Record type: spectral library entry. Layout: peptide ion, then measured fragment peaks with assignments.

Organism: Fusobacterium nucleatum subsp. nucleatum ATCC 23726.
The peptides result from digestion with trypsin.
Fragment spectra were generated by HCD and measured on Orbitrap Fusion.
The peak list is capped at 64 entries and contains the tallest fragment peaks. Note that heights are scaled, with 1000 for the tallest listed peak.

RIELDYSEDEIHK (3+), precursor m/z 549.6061
136.075 550 <immonium Y>;
139.122 40;
147.112 58 <y1>;
156.076 41;
173.436 43;
189.087 33 <int SE-CO>;
217.083 39 <int SE>;
223.108 32 <int YS-CO>;
229.119 30 <int LD>;
233.092 18 <int YS-H2O>;
234.124 29;
245.078 23 <int ED>;
251.102 35 <int YS>;
251.152 23 <int IH>;
254.647 19 <y4-H2O++>;
261.124 16;
266.161 108 <y2-H2O>;
270.193 26 <b2>;
284.172 218 <y2>;
371.240 23 <a3>;
376.684 34 <y6-H2O++>;
380.197 23;
397.257 55 <y3>;
399.236 206 <b3>;
429.205 35 <y7++>;
461.156 25 <int SEDE>;
484.324 39 <a4>;
495.226 30;
505.279 20;
508.284 21 <y4-H2O>;
512.321 143 <b4>;
526.300 49 <y4>;
527.295 16;
529.343 16;
555.364 48;
609.328 17;
610.323 45 <b5-NH3>;
623.318 21 <y5-H2O>;
624.271 38;
627.348 1000 <b5>;
641.328 173 <y5>;
643.317 18;
688.346 27;
711.303 33;
729.309 21;
735.362 22;
752.366 63 <y6-H2O>;
758.408 17;
762.420 29 <a6>;
770.370 146 <y6>;
790.411 196 <b6>;
836.405 37;
839.391 38 <y7-H2O>;
845.444 29;
849.438 25;
857.401 202 <y7>;
859.425 95 <b7-H2O>;
873.496 22;
877.442 57 <b7>;
932.481 44;
933.473 19;
1020.455 25;
1121.515 23 <b9>;
1250.567 23 <b10>
Estimated confidence: 99%

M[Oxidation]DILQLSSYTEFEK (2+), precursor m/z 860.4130
147.112 72 <y1>;
173.458 84;
191.085 24;
199.071 74 <b2-CH4SO>;
199.181 29;
201.122 24;
213.087 29 <int TE-H2O>;
217.064 68;
231.101 29 <int TE>;
235.073 26 <a2>;
240.133 24;
242.151 90 <int LQ>;
245.060 52 <b2-H2O>;
258.145 48 <y2-H2O>;
263.070 544 <b2>;
276.155 56 <y2>;
277.119 23 <int EF>;
284.124 54;
294.147 58;
312.156 154 <b3-CH4SO>;
330.148 28;
348.160 150 <a3>;
355.234 41 <int ILQ>;
358.145 53 <b3-H2O>;
376.155 1000 <b3>;
423.225 187 <y3>;
425.239 35 <b4-CH4SO>;
461.241 28;
463.186 31;
487.191 30;
489.239 91 <b4>;
504.217 34;
534.256 51 <y4-H2O>;
544.244 26;
550.223 47;
552.270 108 <y4>;
553.284 42;
568.228 23;
585.360 28;
586.354 28;
589.304 27 <a5>;
599.292 30 <b5-H2O>;
617.301 48 <b5>;
635.305 27 <y5-H2O>;
645.293 34;
653.319 170 <y5>;
663.299 36;
681.327 26;
697.296 27;
730.371 30;
816.383 82 <y6>;
827.387 23;
852.419 23;
903.422 145 <y7>;
905.450 23;
972.438 31 <y8-H2O>;
990.448 330 <y8>;
1085.521 27 <y9-H2O>;
1103.532 258 <y9>;
1105.562 37;
1213.570 37 <y10-H2O>;
1214.564 135 <y10-NH3>;
1231.593 122 <y10>;
1344.672 154 <y11>
Estimated confidence: 99%

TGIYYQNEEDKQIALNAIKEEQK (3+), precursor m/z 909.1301
159.076 242 <b2>;
173.433 641;
173.469 145;
227.139 155;
244.166 123 <a3>;
249.162 106;
257.162 134 <y2-H2O>;
258.145 309 <y2-NH3>;
272.161 1000 <b3>;
275.172 178 <y2>;
292.130 158 <int YQ>;
299.145 264;
327.135 135 <int YY>;
370.209 133 <int ALNA>;
386.206 171 <y3-H2O>;
390.206 200;
404.217 145 <y3>;
407.230 221 <a4>;
435.222 221 <b4>;
455.200 104;
515.250 203 <y4-H2O>;
533.259 412 <y4>;
570.298 136;
598.275 103;
616.247 120;
661.354 715 <y5>;
726.328 146 <b12-H2O++>;
727.292 103;
744.321 155;
757.431 155;
774.428 285 <y6>;
814.430 125;
845.469 367 <y7>;
846.460 147;
855.356 105;
857.406 124;
942.489 120 <y8-NH3>;
943.486 133 <y16++>;
959.518 592 <y8>;
969.458 107;
992.009 153 <y17-NH3++>;
1000.510 334 <y17++>;
1035.446 157;
1038.527 113;
1047.527 162;
1055.547 193 <y18-H2O++>;
1056.036 294 <y18-NH3++>;
1064.549 104 <y18++>;
1065.037 122;
1072.599 497 <y9>;
1086.550 265;
1087.527 137;
1126.612 142 <y10-NH3>;
1137.570 135 <y19-NH3++>;
1143.638 788 <y10>;
1146.068 311 <y19++>;
1146.589 411;
1219.608 110;
1227.595 246 <y20++>;
1228.114 271;
1256.730 314 <y11>;
1367.728 123 <y12-NH3>;
1384.762 118 <y12>;
1385.794 130
Estimated confidence: 99%

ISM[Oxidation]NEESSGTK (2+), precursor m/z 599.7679
110.072 57;
114.567 56;
117.025 57;
120.049 69;
129.103 135 <y1-H2O>;
130.085 62 <y1-NH3>;
136.077 122;
143.083 110;
147.114 157 <y1>;
154.051 150;
159.683 76;
166.056 76;
171.077 134;
173.129 251 <a2>;
173.437 1000;
173.474 200;
201.122 243 <b2>;
235.077 261 <int SM[Oxidation]>;
305.181 116 <y3>;
349.117 97 <int SM[Oxidation]N>;
392.220 191 <y4>;
450.170 201;
458.191 90;
459.194 111;
478.178 90;
479.247 403 <y5>;
491.197 130 <y9-NH3++>;
493.706 168;
502.708 241;
511.224 225;
512.219 114;
532.318 156;
534.703 111 <y10-NH3++>;
549.237 115;
557.737 262;
567.250 110;
590.286 125 <y6-H2O>;
608.288 498 <y6>;
719.327 113 <y7-H2O>;
737.339 375 <y7>;
817.331 118;
834.361 242 <y8-NH3>;
851.377 978 <y8>;
934.397 270;
998.397 195 <y9>;
999.435 109;
1021.443 403 <y10-CH4SO>;
1067.442 126 <y10-H2O>;
1085.457 380 <y10>
Estimated confidence: 99%

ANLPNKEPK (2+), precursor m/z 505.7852
110.071 46;
129.102 231 <y1-H2O>;
130.086 49 <y1-NH3>;
136.074 75;
141.065 77;
147.113 122 <y1>;
158.095 57 <a2>;
169.061 108 <b2-NH3>;
173.416 64;
173.453 377;
186.087 1000 <b2>;
186.118 28;
200.140 132 <int NL-CO>;
207.563 37;
212.104 56 <int PN>;
226.156 96 <y2-H2O>;
228.134 51 <int NL>;
232.719 35;
244.166 466 <y2>;
246.384 35;
278.152 99;
299.172 43 <b3>;
340.198 112 <int PNK>;
355.197 75 <y3-H2O>;
356.703 140 <y6++>;
373.204 81 <y3>;
413.245 75 <y7++>;
441.253 84;
451.224 123;
469.242 454 <int PNKE>;
470.253 121;
488.244 47;
501.299 76 <y4>;
582.326 59;
615.349 42 <y5>;
638.297 48;
712.401 685 <y6>;
749.423 56;
767.406 66 <b7>;
825.489 66 <y7>
Estimated confidence: 99%

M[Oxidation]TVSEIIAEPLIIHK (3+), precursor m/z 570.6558
147.112 93 <y1>;
156.076 52;
173.091 63 <int AE-CO>;
173.423 77;
173.461 98;
183.149 130 <int PL-CO>;
185.128 68 <int IA>;
199.180 53;
201.086 165 <int AE>;
211.144 203 <int PL>;
217.081 88 <int SE>;
221.095 58 <a2>;
249.090 234 <b2>;
251.150 161 <int IH>;
266.160 277 <y2-H2O>;
284.172 602 <y2>;
298.140 72 <int AEP>;
304.132 51;
324.228 242 <int PLI>;
330.158 184;
348.160 263 <b3>;
351.736 74;
360.743 368 <y6++>;
364.235 67 <int IIH>;
397.256 323 <y3>;
411.226 51 <int IAEP>;
416.256 97 <y7-H2O++>;
417.190 75;
437.314 102 <int PLII>;
443.248 53 <int SEII>;
510.341 240 <y4>;
512.273 63;
524.308 93;
528.214 61;
546.223 264 <b5-H2O>;
546.386 73;
560.244 47;
564.235 261 <b5>;
574.372 177 <int PLIIH>;
592.382 89;
595.312 75;
613.321 137 <b6-CH4SO>;
614.315 71;
623.427 161 <y5>;
631.312 54;
637.394 55;
641.304 80;
649.325 104 <a6>;
659.310 397 <b6-H2O>;
677.319 373 <b6>;
679.320 56;
702.463 50;
703.431 49;
720.479 1000 <y6>;
726.392 47;
772.392 86 <b7-H2O>;
774.439 50;
790.417 79;
831.511 146 <y7-H2O>;
832.501 72 <y7-NH3>;
849.522 128 <y7>;
861.453 51;
920.559 426 <y8>;
1033.640 106 <y9>
Estimated confidence: 99%